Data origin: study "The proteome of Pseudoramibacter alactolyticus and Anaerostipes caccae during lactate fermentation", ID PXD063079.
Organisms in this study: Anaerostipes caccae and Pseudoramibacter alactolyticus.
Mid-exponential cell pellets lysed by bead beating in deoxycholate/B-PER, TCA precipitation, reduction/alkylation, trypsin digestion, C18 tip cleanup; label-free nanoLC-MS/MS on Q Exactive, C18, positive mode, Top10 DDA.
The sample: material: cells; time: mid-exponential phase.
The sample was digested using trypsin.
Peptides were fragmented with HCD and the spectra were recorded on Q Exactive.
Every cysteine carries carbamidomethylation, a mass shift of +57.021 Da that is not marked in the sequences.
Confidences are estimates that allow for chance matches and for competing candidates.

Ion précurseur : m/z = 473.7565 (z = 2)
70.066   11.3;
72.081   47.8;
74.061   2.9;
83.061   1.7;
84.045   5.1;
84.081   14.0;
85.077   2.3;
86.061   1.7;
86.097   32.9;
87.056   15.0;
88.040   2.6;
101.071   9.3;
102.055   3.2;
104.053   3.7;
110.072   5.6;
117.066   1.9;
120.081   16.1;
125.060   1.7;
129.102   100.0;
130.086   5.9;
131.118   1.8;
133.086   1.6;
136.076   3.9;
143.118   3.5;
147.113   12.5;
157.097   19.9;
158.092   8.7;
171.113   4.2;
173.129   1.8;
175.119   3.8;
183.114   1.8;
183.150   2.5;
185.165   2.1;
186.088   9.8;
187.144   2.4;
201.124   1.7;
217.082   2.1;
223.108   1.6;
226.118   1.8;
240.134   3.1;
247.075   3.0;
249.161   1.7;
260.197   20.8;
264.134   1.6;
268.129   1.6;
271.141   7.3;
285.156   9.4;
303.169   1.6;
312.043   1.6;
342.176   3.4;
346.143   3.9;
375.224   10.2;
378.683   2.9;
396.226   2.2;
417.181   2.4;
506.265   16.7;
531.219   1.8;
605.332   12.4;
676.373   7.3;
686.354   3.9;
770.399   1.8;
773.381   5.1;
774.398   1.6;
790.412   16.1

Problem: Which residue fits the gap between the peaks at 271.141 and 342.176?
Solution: The separation is 71.035, consistent with alanine (A) at residue mass 71.037.

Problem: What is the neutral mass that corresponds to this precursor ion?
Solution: The neutral mass is 945.498 Da, from (m/z − 1.00728) × 2.

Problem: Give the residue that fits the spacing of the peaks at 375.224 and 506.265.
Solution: Taking the difference yields 131.041, in agreement with methionine (M), residue mass 131.040.

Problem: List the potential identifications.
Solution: GVNAVMDLK
ID confidence: 0.99
Close rivals: n/a

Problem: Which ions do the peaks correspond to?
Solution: imm V = 72.081; imm K-NH3 = 84.081; imm L/I = 86.097; imm N = 87.056; imm D = 88.040; imm M = 104.053; a2 = 129.102; y1-NH3 = 130.086; internal AV-CO = 143.118; y1 = 147.113; b2 = 157.097; internal NA-CO = 158.092; internal AV = 171.113; internal NA = 186.088; internal MD = 247.075; y2 = 260.197; b3 = 271.141; internal VNA = 285.156; y5^2 = 303.169; b4 = 342.176; internal VMD = 346.143; y3 = 375.224; internal AVMD = 417.181; y4 = 506.265; y5 = 605.332; y6 = 676.373; y7-NH3 = 773.381; y7 = 790.412

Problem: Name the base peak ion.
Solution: m/z 129.102 = a2; the first 2 residues (GV), charge 1+, minus CO.

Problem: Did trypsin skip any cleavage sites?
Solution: There are none.

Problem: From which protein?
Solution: ABC transporter, substrate-binding protein, family 3 (ANACAC_03043, B0MHT1, Anaerostipes caccae), residues 177 to 185.